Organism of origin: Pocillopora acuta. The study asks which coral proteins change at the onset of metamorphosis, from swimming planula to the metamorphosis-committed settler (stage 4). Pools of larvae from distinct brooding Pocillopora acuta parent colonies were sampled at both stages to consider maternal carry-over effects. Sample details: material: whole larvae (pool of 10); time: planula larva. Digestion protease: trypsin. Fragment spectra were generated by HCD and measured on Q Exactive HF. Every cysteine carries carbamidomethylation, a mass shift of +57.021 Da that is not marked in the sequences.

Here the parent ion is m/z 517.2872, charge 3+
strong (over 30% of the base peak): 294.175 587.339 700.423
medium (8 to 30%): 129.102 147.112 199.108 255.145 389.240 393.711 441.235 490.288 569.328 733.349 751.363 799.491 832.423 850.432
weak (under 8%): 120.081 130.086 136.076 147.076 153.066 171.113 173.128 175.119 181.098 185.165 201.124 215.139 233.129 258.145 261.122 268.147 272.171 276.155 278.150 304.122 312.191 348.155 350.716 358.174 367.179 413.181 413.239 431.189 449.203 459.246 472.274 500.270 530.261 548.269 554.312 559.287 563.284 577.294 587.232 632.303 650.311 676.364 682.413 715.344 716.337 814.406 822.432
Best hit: SSKPYSTVLPTLEK
Certainty: 99%
Mods: none
Calculated mass: 1548.8399 Da
Precursor error: -0.1 ppm
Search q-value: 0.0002
Residues whose order the peaks leave open: S1-Y5
Explained peaks:
129.102: y1-H2O
130.086: y1-NH3
136.076: immonium Y
147.076: a2
147.112: y1
171.113: internal-PT-CO
173.128: internal-TV-CO
181.098: internal-PT-H2O
199.108: internal-PT
201.124: internal-TV
215.139: internal-TL
233.129: internal-PY-CO
258.145: y2-H2O
261.122: internal-PY
276.155: y2
294.175: y5 2+
312.191: internal-LPT
348.155: internal-PYS
350.716: y6 2+
367.179: b7-H2O 2+
389.240: y3
441.235: internal-PTLE
449.203: internal-PYST
472.274: y4-H2O
490.288: y4
548.269: internal-PYSTV
563.284: b5
569.328: y5-H2O
587.339: y5
632.303: b6-H2O
650.311: b6
682.413: y6-H2O
700.423: y6
733.349: b7-H2O
751.363: b7
799.491: y7
822.432: a8
832.423: b8-H2O
850.432: b8